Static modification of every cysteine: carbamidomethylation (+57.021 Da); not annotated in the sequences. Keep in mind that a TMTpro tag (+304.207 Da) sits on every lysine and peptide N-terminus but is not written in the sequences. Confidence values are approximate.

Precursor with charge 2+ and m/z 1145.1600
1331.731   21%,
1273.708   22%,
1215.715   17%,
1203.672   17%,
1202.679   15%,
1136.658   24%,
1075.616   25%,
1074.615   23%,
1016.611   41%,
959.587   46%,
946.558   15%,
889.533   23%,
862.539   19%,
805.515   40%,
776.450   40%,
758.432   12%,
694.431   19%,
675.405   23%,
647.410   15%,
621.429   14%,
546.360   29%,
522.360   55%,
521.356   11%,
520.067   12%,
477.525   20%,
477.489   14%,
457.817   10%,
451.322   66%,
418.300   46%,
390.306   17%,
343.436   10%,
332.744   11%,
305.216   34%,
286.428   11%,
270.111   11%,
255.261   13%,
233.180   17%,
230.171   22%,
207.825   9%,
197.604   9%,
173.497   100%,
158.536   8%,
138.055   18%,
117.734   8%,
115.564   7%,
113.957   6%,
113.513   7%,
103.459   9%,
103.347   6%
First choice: LQETLGQAGAGPGPSVAK, probability 99%
PTMs: only the fixed ones
Cleavages seen: 15 of 17
Protein: Tyrosine-protein phosphatase non-receptor type 23 (Ptpn23, Q6PB44)
Observed mass: 2288.305 Da
Order taken from the database: A8-G9, P14-S15
Peak labels:
m/z 305.216: whole tag
m/z 390.306: a1
m/z 418.300: b1
m/z 451.322: y1
m/z 522.360: y2
m/z 546.360: b2
m/z 621.429: y3
m/z 647.410: a3
m/z 675.405: b3
m/z 758.432: b4-H2O
m/z 776.450: b4
m/z 805.515: y5
m/z 862.539: y6
m/z 889.533: b5
m/z 946.558: b6
m/z 959.587: y7
m/z 1016.611: y8
m/z 1074.615: b7
m/z 1075.616: b7 M+1
m/z 1136.658: prec-NH3++
m/z 1202.679: b9
m/z 1203.672: b9 M+1
m/z 1215.715: y11
m/z 1273.708: b10

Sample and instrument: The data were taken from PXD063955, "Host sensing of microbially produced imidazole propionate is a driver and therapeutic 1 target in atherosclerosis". The sample is from Mus musculus. The digestion used trypsin. The instrument was Orbitrap Fusion, and the fragmentation method was HCD.